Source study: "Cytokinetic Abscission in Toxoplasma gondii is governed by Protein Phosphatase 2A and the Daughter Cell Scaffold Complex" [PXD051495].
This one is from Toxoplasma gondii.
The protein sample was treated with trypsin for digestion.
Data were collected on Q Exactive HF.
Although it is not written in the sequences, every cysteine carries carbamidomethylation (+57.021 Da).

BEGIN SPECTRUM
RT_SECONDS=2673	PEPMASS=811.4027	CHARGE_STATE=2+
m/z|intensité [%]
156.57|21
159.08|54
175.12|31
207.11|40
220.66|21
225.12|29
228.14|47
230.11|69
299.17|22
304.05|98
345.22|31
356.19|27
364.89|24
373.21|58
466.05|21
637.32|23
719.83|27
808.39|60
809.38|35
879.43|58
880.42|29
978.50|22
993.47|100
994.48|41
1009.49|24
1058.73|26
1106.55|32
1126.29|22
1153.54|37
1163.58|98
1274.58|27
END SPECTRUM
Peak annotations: b2 = 159.08, y1 = 175.12, int LN = 228.14, b3 = 230.11, int QGL = 299.17, y3 = 345.22, int GLNA = 356.19, y12-H2O++ = 637.32, y7 = 808.39, y8 = 879.43, y9 = 993.47, y10 = 1106.55, y11 = 1163.58
Rank 1: SAATQGLNAFNSDAVR (confident)
Modifications: none
Monoisotopic mass: 1620.7856 Da
Mass error: +3.2 ppm
Bonds covered: 9 of 15
Observed mass: 1620.791 Da
Stretches of unproven order: S1-A2, T4-Q5, F10-D13, A14-V15